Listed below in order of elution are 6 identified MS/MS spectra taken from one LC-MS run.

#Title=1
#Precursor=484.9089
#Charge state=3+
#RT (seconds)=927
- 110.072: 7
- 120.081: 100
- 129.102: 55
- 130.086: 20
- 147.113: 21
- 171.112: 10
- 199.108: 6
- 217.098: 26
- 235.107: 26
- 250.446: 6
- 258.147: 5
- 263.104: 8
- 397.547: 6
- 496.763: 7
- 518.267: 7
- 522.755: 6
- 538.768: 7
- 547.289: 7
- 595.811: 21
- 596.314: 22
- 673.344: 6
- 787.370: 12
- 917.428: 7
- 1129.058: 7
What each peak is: Imm-F = 120.081 | y1-H2O = 129.102 | y1-NH3 = 130.086 | y1 = 147.113 | internal-PT-CO = 171.112 | internal-PT = 199.108 | a2 = 235.107 | internal-EK = 258.147 | b2 = 263.104 | y10^3+ = 397.547 | y8^2+ = 496.763 | y9-NH3^2+ = 538.768 | y9^2+ = 547.289 | y10^2+ = 595.811 | y10^2+ iso1 = 596.314 | y6 = 673.344 | b8-NH3 = 917.428
Proposed sequence: FDPTYRPGDEKK, highly likely, 90%
Elemental formula: C65H97N17O21 | Mass error: +0.3 ppm | Matched intensity: 83% | Species: Diaphorina citri

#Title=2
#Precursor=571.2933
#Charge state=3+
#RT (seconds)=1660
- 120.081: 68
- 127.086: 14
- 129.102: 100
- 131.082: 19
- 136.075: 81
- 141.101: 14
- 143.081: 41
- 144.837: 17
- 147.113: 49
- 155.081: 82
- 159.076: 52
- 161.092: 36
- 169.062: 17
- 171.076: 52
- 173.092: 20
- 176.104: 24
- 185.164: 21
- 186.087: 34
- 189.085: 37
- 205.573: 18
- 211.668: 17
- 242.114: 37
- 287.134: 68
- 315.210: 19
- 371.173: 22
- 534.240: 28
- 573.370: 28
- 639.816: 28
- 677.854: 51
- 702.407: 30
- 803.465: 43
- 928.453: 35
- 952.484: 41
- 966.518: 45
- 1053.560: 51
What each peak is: Imm-F = 120.081 | internal-PG-CO = 127.086 | y1-H2O = 129.102 | a2 = 131.082 | Imm-Y = 136.075 | y1 = 147.113 | internal-PG = 155.081 | b2 = 159.076 | internal-GQ = 186.087 | b3 = 287.134 | y5 = 573.370 | y12^2+ = 677.854 | y6 = 702.407 | y7 = 803.465 | y8 = 966.518 | y9 = 1053.560
Proposed sequence: TGQAPGFSYTEANIKK, almost certain, 99%
Elemental formula: C76H118N20O25 | Mass error: +0.2 ppm | Matched intensity: 61% | Species: Diaphorina citri

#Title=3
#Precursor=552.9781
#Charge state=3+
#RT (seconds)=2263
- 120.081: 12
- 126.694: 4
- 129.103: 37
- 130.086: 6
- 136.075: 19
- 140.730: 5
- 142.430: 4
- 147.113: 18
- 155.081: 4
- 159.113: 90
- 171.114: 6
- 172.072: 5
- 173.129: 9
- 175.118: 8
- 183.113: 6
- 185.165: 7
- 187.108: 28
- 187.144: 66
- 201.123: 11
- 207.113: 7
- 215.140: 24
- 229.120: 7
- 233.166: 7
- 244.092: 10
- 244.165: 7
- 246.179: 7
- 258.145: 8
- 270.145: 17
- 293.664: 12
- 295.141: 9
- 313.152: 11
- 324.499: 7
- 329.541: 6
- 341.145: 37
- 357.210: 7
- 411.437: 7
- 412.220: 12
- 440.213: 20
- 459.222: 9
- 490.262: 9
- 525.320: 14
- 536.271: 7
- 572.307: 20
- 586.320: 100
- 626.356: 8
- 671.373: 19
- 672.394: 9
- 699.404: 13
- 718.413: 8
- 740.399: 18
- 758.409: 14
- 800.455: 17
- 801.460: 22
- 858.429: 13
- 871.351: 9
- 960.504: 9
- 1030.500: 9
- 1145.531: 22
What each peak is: y1-H2O = 129.103 | y1-NH3 = 130.086 | y1 = 147.113 | internal-GGE = 244.092 | y2 = 246.179 | b3-NH3 = 270.145 | y6^2+ = 293.664 | internal-PGGE = 341.145 | y3-H2O = 357.210 | internal-PGGEV = 440.213 | b5 = 459.222 | b6 = 572.307 | y6 = 586.320 | b7 = 671.373 | y7 = 699.404 | b8-H2O = 740.399 | b8 = 758.409 | y8 = 800.455
Proposed sequence: GTKGDIVSVTLPGGEVK, almost certain, 99%
Elemental formula: C72H125N19O25 | Mass error: +1.9 ppm | Matched intensity: 42% | Species: Diaphorina citri

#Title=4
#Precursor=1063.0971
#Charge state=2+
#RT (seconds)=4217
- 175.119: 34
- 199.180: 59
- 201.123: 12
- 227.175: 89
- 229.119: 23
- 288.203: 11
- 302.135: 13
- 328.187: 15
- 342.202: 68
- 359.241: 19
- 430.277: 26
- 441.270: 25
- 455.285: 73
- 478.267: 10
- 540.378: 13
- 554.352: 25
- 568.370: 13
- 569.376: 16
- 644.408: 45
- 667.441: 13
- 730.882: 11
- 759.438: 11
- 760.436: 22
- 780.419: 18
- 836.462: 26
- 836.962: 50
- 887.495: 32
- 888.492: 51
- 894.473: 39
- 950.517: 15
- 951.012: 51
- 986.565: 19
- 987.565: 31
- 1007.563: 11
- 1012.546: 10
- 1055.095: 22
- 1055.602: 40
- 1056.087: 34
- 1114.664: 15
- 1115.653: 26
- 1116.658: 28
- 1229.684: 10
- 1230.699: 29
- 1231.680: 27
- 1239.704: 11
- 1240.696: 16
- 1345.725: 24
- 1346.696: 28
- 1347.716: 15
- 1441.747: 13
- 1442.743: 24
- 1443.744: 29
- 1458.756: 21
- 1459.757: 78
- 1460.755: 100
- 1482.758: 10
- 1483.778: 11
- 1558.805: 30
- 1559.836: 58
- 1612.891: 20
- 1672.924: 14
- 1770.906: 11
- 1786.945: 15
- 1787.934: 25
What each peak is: y1 = 175.119 | a2 = 199.180 | b2 = 227.175 | y2 = 288.203 | internal-DLV = 328.187 | internal-LID = 342.202 | y3 = 359.241 | y4 = 430.277 | internal-IDLV = 441.270 | b4 = 455.285 | a5 = 540.378 | b5 = 568.370 | y6 = 644.408 | b6 = 667.441 | y7 = 759.438 | y8 = 887.495 | y9 = 986.565 | y10 = 1114.664 | y11 = 1229.684 | y13 = 1458.756
Proposed sequence: ILIDLVNDDKVQDTLAALR, almost certain, 99%
Elemental formula: C93H161N25O31 | Mass error: +0.3 ppm | Matched intensity: 34% | Species: Diaphorina citri

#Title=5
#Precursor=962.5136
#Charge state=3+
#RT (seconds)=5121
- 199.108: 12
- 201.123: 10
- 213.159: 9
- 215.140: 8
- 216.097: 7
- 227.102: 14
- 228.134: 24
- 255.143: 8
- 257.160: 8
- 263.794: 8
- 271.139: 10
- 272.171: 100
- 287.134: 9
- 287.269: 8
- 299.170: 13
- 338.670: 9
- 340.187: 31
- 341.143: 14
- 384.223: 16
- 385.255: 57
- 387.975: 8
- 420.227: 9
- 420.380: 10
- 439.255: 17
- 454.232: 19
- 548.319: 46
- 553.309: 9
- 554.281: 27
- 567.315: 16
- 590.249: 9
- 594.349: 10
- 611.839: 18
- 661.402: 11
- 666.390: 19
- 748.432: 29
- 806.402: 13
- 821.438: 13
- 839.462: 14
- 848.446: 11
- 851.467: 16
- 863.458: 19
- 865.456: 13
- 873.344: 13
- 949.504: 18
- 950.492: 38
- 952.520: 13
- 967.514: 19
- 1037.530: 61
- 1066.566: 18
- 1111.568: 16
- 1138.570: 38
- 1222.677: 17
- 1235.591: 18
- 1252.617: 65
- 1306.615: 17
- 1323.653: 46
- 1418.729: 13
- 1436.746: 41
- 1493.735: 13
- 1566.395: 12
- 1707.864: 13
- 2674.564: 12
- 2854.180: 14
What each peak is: internal-PE-CO = 199.108 | internal-SI = 201.123 | internal-LV = 213.159 | internal-NT = 216.097 | internal-PE = 227.102 | b2 = 228.134 | y2-NH3 = 255.143 | internal-GNV = 271.139 | y2 = 272.171 | internal-ANT = 287.134 | internal-LAN = 299.170 | internal-PEL = 340.187 | internal-NPE = 341.143 | internal-VIGN = 384.223 | y3 = 385.255 | internal-PELV = 439.255 | b4 = 454.232 | y4 = 548.319 | internal-PELVD = 554.281 | b5 = 567.315 | y5 = 661.402 | b6 = 666.390 | y6 = 748.432 | y7 = 863.458 | b9-H2O = 949.504 | y8 = 950.492 | b9 = 967.514 | y9 = 1037.530 | b10 = 1066.566 | y10 = 1138.570 | y11-NH3 = 1235.591 | y11 = 1252.617 | y12-NH3 = 1306.615 | y12 = 1323.653 | y13-H2O = 1418.729 | y13 = 1436.746
Proposed sequence: INPELVDSVVIGNVLANTSSDSIYLPR, almost certain, 99%
Elemental formula: C127H209N33O43 | Mass error: +0.3 ppm | Matched intensity: 75% | Species: Diaphorina citri

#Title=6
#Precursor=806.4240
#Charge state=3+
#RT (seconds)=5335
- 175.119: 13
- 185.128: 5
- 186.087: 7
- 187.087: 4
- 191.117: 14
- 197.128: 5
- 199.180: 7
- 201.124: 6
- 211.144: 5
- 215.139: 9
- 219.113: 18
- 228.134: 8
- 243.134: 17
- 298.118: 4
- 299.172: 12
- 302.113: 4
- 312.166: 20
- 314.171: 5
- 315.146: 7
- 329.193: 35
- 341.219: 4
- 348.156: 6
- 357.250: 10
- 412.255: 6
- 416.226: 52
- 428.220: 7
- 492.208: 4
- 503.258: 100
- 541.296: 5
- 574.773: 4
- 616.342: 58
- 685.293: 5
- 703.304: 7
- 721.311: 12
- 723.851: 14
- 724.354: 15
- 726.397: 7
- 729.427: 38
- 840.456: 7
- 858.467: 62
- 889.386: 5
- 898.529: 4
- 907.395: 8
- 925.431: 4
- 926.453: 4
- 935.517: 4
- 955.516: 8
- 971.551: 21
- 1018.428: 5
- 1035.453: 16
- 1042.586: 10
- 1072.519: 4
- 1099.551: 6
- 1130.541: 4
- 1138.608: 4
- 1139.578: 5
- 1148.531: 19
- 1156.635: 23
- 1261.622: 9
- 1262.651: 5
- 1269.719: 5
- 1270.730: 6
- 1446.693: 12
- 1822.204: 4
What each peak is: y1 = 175.119 | internal-AI = 185.128 | internal-NA = 186.087 | a2 = 191.117 | internal-LS = 201.124 | internal-IE-CO = 215.139 | b2 = 219.113 | internal-LN = 228.134 | internal-IE = 243.134 | internal-LNA = 299.172 | y3-NH3 = 312.166 | internal-AIE = 314.171 | internal-QW = 315.146 | y3 = 329.193 | internal-LLN = 341.219 | b3 = 348.156 | internal-LLNA = 412.255 | y4 = 416.226 | b5 = 492.208 | y5 = 503.258 | y6 = 616.342 | b7-H2O = 703.304 | b7 = 721.311 | y7 = 729.427 | y8-H2O = 840.456 | y8 = 858.467 | b8-H2O = 889.386 | b8 = 907.395 | y9 = 971.551 | b9-NH3 = 1018.428 | b9 = 1035.453 | y10 = 1042.586 | b10 = 1148.531 | y11 = 1156.635 | b11 = 1261.622 | y12 = 1269.719 | y12 iso1 = 1270.730 | b13 = 1446.693
Proposed sequence: FAEGSTQWQLLNAIELLSSPGR, almost certain, 99%
Elemental formula: C108H169N29O34 | Mass error: +4.8 ppm | Matched intensity: 81% | Species: Diaphorina citri

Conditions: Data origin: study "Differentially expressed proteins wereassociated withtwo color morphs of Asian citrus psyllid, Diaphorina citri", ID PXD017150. The sample was obtained from Diaphorina citri. For digestion, trypsin was used. Mass spectrometer: Q Exactive.